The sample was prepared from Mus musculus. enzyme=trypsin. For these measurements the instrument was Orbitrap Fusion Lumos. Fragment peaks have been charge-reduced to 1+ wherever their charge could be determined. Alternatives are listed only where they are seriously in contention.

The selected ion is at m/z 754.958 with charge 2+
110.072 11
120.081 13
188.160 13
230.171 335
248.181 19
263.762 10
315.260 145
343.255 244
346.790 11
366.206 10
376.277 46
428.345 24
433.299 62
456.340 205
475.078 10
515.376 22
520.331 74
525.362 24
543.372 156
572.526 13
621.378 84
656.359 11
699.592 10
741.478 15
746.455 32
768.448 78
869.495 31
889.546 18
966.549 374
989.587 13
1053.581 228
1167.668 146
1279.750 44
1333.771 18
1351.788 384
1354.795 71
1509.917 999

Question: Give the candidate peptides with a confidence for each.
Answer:
- [TMT6plex]-LLSPTFTSGK[TMT6plex], firm

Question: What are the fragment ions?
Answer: 120.081 -> Imm-F, 230.171 -> whole tag, 315.260 -> a1, 343.255 -> b1, 376.277 -> y1, 428.345 -> a2, 433.299 -> y2, 456.340 -> b2, 515.376 -> a3, 520.331 -> y3, 525.362 -> b3-H2O, 543.372 -> b3, 621.378 -> y4, 741.478 -> b5, 768.448 -> y5, 869.495 -> y6, 966.549 -> y7, 989.587 -> b7, 1053.581 -> y8